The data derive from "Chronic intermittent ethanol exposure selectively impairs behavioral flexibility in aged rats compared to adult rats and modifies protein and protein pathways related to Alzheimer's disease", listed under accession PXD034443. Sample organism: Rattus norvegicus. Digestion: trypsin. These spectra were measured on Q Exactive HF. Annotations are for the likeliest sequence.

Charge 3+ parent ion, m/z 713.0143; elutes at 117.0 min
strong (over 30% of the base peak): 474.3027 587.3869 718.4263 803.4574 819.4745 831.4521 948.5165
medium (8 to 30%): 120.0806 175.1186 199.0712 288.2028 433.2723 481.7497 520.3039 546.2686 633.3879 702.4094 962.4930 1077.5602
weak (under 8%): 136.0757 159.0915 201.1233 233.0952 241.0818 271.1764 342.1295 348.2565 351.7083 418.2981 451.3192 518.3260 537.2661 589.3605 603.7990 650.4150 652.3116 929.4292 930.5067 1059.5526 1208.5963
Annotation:
175.12 y(1) +R
288.20 y(2) +L
474.30 y(4) +SV
587.39 y(5) +L
718.43 y(6) +M
819.47 y(7) +T
948.52 y(8) +E
1077.56 y(9) +E
1208.60 y(10) +M
433.27 b(1) +[TMTpro]-Q
520.30 b(2) +S
633.39 b(3) +L
929.43 b(5) +S[Phospho]E
271.18 y(2)-NH3
930.51 y(8)-H2O
1059.55 y(9)-H2O
702.41 b(4)-H3PO4
831.45 b(5)-H3PO4
962.49 b(6)-H3PO4
201.12 int(SL)
233.10 int(TM)
Top candidate: [TMTpro]-QSLS[Phospho]EMEETMLSVLR (high, 99%)
Monoisotopic mass: 2136.0168 Da; Mass error: +2.0 ppm; Intensity explained: 74%; Bond coverage: 12 of 14